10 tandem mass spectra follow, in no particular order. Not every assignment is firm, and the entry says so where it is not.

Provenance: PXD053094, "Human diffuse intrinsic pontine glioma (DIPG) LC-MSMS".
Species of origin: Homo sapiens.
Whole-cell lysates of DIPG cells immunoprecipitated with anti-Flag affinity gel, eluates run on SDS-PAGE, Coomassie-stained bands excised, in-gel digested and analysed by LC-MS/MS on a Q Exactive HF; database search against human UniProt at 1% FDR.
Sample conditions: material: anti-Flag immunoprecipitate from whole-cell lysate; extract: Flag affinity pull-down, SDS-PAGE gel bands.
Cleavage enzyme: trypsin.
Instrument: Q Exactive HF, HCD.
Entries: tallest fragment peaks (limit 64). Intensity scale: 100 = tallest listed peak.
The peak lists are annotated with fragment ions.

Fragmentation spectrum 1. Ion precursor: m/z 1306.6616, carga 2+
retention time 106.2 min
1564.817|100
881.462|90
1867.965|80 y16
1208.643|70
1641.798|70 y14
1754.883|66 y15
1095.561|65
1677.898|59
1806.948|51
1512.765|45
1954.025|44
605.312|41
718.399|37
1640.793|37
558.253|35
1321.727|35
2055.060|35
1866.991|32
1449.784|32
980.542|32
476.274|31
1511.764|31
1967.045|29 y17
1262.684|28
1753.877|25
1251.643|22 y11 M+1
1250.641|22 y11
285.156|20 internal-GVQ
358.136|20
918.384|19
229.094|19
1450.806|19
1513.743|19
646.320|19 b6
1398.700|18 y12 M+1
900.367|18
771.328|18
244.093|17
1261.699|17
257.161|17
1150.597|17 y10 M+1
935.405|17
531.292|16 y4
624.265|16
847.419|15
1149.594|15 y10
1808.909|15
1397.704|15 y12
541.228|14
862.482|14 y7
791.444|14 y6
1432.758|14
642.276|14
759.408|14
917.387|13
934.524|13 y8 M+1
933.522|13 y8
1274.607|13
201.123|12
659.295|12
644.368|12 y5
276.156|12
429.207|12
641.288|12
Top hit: VGVQDFVLLEN[+0.9840]FTSEAAFIENLR
Confidence: very weak, 35%
Also possible: VGVQDFVLLENFTSEAAFIENLR at M+1 [very weak, 10%]; none of these [weak, 55%]
The extra dalton could be deamidation or an isotope peak.

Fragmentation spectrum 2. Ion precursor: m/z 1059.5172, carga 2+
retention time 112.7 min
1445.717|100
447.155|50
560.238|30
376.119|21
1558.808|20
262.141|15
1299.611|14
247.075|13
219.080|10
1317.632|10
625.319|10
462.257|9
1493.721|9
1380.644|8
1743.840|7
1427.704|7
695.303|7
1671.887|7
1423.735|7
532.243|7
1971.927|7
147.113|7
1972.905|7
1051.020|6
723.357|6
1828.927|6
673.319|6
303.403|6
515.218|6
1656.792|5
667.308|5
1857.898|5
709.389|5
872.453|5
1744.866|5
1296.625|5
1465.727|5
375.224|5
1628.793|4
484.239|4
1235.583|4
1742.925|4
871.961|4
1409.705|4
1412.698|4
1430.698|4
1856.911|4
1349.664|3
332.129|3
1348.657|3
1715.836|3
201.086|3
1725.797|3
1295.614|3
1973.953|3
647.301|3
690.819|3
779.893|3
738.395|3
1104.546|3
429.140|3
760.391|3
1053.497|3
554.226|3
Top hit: unassigned

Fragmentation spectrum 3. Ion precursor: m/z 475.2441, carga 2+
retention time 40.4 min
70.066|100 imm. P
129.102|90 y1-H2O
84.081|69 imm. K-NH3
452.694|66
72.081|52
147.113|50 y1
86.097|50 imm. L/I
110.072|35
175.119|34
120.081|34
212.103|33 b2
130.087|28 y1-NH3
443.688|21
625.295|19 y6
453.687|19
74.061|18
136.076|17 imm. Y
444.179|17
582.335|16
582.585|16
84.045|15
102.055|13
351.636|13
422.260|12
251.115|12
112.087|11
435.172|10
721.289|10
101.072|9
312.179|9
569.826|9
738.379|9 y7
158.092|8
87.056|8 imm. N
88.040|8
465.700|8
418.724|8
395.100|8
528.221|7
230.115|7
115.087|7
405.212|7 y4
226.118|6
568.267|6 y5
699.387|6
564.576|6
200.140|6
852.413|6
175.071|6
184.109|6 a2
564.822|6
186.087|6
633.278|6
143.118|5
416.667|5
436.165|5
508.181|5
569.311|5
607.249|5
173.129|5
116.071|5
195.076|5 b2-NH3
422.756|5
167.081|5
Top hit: PNIGYGSNK
Confidence: very strong, 99%

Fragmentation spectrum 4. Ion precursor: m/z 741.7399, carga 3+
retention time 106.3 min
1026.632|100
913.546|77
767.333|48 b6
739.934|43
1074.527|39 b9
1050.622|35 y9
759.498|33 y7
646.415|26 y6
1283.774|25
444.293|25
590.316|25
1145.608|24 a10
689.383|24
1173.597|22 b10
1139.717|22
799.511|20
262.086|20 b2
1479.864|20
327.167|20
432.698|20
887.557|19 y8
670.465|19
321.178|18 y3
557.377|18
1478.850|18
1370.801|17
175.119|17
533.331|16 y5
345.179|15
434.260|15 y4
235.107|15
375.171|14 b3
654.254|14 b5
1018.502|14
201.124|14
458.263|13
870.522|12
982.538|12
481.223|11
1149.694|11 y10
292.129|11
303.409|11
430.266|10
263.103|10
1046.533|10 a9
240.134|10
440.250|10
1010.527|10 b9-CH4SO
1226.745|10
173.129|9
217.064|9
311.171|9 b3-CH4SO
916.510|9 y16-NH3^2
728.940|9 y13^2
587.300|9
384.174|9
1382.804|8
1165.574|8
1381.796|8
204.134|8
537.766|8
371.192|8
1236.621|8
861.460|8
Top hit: M[+15.9949]NLQEIPPLVYQLLVLSSK with a sodium ion in place of a proton (+21.982 Da); the site is not settled
Confidence: strong, 90%

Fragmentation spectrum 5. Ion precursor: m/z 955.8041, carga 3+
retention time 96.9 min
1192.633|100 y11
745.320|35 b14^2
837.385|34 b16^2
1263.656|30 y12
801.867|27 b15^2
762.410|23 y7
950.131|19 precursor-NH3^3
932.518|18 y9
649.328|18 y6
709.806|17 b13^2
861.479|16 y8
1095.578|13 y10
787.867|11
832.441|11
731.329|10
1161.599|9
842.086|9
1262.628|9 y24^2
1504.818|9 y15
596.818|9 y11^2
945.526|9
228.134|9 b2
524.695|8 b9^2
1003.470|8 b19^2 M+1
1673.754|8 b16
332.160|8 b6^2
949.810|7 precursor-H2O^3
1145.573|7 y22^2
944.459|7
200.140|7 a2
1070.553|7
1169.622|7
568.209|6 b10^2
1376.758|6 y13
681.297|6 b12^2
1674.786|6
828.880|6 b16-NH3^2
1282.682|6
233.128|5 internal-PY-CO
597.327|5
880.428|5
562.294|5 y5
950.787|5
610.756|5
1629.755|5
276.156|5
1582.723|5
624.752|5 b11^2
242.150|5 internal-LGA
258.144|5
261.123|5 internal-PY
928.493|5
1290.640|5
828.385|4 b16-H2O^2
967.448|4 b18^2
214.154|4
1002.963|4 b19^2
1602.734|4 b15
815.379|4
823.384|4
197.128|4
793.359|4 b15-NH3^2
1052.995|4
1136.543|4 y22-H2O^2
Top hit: NLNPHSTMDSILGALAPYAVLSSSNVR and a potassium ion in place of a proton (+37.956 Da), position not fixed by the fragments
Confidence: strong, 90%

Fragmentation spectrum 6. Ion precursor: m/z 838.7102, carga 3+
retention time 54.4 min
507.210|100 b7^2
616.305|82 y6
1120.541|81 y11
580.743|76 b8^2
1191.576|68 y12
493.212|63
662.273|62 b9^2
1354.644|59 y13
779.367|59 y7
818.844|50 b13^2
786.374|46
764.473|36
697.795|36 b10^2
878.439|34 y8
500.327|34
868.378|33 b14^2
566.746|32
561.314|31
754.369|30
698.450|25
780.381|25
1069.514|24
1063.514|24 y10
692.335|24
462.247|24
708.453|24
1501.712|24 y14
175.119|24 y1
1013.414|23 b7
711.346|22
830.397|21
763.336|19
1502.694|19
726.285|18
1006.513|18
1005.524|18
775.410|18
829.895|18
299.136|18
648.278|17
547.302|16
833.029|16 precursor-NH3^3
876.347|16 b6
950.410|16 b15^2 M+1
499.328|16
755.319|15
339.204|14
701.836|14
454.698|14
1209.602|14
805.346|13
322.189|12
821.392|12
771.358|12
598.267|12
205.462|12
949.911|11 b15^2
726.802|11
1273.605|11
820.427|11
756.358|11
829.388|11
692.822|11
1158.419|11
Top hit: [+57.0215]-TREEEC[+71.0371]HFYAGGQVYPGEASR
Confidence: weak, 50%
Also possible: none of these [weak, 50%]

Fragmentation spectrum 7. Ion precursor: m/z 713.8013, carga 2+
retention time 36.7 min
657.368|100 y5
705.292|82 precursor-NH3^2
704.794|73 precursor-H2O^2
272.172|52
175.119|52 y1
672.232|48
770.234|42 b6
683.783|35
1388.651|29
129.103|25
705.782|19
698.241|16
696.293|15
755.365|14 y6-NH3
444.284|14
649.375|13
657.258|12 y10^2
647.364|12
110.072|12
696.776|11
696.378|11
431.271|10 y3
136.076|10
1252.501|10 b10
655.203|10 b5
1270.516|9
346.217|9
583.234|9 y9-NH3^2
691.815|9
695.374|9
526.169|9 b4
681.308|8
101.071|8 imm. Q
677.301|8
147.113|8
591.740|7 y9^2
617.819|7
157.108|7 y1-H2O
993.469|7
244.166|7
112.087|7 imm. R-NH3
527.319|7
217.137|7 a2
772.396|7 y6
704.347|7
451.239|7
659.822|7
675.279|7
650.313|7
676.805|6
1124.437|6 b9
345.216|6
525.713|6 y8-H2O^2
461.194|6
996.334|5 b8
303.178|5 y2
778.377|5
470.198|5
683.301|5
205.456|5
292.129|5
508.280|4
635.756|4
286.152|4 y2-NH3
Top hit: IMNEEDPEKQR plus a calcium ion in place of two protons (+37.947 Da), site not determined
Confidence: strong, 90%

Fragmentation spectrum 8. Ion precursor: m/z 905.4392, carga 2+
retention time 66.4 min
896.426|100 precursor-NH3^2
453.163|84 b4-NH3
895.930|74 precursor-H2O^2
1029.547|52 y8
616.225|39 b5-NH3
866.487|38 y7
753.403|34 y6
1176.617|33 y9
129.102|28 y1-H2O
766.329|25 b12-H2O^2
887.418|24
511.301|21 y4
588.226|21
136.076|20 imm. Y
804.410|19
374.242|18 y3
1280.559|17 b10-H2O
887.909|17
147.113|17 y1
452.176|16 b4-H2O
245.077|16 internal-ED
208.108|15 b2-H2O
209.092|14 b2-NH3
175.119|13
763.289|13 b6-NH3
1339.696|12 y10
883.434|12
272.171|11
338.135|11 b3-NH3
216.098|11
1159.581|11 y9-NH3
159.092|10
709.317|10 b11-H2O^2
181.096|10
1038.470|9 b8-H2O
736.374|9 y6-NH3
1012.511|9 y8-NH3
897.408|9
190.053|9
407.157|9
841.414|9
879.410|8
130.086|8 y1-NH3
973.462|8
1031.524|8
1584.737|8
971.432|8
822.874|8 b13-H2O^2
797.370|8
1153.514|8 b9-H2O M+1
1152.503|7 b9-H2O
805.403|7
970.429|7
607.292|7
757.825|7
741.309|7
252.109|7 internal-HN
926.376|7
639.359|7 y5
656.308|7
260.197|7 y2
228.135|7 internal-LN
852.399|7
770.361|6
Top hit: QPEDYFYLNQHNLK at M+1
Confidence: very strong, 99%

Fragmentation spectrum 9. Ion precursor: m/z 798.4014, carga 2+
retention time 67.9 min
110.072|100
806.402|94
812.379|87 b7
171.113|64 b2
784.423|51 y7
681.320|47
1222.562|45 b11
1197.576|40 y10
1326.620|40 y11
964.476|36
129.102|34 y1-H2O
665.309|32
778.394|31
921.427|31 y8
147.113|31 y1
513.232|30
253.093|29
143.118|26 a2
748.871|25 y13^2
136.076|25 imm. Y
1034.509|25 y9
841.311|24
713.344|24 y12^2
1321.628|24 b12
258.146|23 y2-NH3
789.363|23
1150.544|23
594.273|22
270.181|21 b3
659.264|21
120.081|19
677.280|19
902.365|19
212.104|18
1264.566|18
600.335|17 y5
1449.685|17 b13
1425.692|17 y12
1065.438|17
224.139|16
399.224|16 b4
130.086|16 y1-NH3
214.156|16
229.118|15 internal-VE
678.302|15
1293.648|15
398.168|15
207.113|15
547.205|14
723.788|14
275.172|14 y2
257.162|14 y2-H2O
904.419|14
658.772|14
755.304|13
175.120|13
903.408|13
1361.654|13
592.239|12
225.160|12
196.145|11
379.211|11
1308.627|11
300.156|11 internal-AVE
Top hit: VAVEYLDPSPEVQK and a sodium ion in place of a proton (+21.982 Da), position not fixed by the fragments
Confidence: strong, 90%

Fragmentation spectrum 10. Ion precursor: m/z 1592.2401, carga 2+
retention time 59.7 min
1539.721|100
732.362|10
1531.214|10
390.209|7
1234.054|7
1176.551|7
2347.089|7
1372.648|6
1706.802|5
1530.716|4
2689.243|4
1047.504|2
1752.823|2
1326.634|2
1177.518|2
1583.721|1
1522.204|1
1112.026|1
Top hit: unassigned